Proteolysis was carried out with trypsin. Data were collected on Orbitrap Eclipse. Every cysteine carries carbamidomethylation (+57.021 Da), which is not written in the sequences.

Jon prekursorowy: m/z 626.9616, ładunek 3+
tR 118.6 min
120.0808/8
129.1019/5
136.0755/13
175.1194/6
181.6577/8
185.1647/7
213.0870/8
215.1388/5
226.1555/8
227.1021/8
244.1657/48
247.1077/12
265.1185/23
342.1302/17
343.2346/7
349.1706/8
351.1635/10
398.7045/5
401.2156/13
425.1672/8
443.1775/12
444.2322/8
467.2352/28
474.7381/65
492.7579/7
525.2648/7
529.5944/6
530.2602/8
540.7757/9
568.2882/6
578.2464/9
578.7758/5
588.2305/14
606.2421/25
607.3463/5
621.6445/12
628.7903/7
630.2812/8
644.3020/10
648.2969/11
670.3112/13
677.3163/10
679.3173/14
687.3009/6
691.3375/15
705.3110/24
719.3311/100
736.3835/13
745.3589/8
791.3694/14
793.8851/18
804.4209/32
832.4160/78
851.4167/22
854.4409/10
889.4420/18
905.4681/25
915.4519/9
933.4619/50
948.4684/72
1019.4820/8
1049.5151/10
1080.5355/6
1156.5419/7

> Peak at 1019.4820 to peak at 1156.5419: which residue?
Here the gap is 137.0599, a match for histidine (H) with its residue mass of 137.0589.

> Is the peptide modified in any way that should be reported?
No, nothing to report.

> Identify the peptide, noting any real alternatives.
1. EYPGLYHEVFNEPER, probability 99%

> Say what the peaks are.
* 120.08 = immonium F
* 136.08 = immonium Y
* 175.12 = y1
* 265.12 = a2
* 401.22 = y3
* 529.59 = y13+++
* 530.26 = y4
* 578.78 = y9++
* 644.30 = y5
* 745.36 = y12++
* 791.37 = y6
* 793.89 = y13++
* 1019.48 = y8
* 1156.54 = y9